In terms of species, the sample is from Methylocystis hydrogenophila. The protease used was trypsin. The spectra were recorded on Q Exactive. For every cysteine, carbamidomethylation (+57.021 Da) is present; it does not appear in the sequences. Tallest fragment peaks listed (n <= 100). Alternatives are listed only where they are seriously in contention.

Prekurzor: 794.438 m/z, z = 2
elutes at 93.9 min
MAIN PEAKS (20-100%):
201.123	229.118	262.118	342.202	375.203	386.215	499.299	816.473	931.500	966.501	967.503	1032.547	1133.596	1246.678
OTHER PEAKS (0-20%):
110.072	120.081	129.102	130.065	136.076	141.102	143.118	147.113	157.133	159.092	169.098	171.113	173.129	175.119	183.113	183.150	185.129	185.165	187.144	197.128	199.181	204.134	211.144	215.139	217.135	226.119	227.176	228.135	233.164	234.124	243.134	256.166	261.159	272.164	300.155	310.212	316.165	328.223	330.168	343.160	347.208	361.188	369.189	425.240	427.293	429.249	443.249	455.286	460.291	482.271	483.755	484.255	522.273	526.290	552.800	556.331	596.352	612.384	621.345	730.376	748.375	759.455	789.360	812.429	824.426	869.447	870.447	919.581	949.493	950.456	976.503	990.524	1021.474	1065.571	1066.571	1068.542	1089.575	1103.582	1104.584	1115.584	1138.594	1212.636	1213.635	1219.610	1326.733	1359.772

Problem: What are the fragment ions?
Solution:
120.081 immonium F
175.119 y1
183.150 internal LP-CO
187.144 internal IT-CO
197.128 internal IT-H2O
199.181 internal LI-CO
201.123 a2
211.144 internal LP
215.139 internal IT
227.176 internal LI
229.118 b2
233.164 internal FL-CO
243.134 internal EL
261.159 internal FL
310.212 internal LIT-H2O
328.223 internal LIT
342.202 b3
369.189 y3-NH3
386.215 y3
427.293 a4
455.286 b4
482.271 y4-NH3
499.299 y4
556.331 b5
612.384 y5
759.455 y6
816.473 y7
931.500 y8
976.503 b9
1032.547 y9
1089.575 b10
1115.584 y10-H2O
1133.596 y10
1246.678 y11
1359.772 y12

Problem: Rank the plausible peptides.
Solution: VELITTDGFLLPNR 99%
Further peaks fit a co-eluting peptide: NFLFVPGPTNLPDR, 2+, precursor 793.92. Ions: b2 262.118, b3 375.203, b4 522.273, y7 812.429, y8 869.447, y9 966.501, y10 1065.571, y11 1212.636